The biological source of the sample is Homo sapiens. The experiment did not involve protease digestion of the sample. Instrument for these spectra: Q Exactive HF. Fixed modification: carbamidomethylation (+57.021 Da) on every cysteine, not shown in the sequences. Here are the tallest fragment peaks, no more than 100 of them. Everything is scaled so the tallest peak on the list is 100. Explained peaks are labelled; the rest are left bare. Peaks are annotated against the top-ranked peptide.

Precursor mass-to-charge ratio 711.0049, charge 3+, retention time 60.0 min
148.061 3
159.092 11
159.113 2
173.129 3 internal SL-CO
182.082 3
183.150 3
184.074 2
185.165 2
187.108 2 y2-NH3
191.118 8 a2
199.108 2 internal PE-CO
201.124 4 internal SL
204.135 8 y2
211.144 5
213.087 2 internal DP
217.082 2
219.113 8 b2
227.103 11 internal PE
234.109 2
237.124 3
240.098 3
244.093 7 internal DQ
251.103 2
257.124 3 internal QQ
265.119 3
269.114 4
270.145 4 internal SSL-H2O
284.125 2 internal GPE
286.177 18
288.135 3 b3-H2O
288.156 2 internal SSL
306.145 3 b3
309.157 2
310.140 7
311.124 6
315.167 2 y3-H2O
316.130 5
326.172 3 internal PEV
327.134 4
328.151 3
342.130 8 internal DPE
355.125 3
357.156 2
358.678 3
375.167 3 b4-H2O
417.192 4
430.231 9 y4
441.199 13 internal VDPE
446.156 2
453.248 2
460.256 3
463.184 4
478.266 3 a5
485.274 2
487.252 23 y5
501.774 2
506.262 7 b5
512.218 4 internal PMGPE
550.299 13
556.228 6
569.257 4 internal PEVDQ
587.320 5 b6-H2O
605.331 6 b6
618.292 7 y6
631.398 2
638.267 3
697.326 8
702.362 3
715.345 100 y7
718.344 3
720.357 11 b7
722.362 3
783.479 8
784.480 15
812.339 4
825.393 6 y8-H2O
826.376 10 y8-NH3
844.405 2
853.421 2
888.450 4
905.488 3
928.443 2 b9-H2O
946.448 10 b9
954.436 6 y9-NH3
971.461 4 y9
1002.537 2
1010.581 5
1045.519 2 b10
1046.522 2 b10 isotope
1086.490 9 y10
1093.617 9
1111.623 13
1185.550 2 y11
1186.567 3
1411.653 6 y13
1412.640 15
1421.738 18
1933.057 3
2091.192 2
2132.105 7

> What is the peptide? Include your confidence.
FASSLVDPEVDQQPMGPEGK
Match probability: 99%
Alternatives: none found